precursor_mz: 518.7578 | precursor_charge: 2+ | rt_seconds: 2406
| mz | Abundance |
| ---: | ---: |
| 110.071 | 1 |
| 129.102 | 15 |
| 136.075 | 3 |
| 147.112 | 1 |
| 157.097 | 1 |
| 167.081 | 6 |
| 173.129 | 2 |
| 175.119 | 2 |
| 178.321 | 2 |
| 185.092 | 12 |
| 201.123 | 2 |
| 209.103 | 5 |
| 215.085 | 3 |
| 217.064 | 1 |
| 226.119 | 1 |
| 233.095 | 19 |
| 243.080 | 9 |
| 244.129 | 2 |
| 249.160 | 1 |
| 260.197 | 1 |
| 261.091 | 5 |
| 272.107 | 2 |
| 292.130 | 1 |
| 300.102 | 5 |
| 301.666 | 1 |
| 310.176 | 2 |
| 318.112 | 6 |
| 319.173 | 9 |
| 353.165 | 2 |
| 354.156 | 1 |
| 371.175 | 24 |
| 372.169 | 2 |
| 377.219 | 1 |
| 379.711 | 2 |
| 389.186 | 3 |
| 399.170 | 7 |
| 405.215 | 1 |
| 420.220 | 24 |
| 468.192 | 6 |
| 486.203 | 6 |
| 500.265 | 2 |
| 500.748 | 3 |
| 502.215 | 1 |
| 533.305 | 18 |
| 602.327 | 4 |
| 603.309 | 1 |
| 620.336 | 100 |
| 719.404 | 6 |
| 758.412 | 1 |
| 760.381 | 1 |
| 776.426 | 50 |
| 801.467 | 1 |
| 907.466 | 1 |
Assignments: y1 175.119; y3 319.173; y4 420.220; y5 533.305; y6 620.336; y7 719.404; y8 776.426; y9 907.466; b2 261.091; b3 318.112; y6-H2O 602.327; y6-NH3 603.309; y6-H2O(2+) 301.666; y8-H2O 758.412; y8-H2O(2+) 379.711; b2-H2O 243.080; b3-H2O 300.102; b4-H2O 399.170; b5-H2O 486.203; a2 233.095; int. GV-CO 129.102; int. GV 157.097; int. SL-CO 173.129; int. SL 201.123; int. GVS-H2O 226.119; int. GVS 244.129
Match: EMGVSLTGSR
Conf.: 99%
PTMs: none
Chemical formula: C41H73N13O16S
Calculated monoisotopic mass: 1035.5019 Da
Intensity explained: 76%
Bond coverage: 8 of 9
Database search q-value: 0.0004
Measured neutral mass: 1035.501 Da
Order not shown by the fragments: G8-S9

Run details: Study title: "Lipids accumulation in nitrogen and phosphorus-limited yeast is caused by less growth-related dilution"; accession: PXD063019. Species listed for the study: Yarrowia lipolytica and Rhodotorula toruloides. The proteins underwent trypsin digestion. Fragmentation mode: HCD.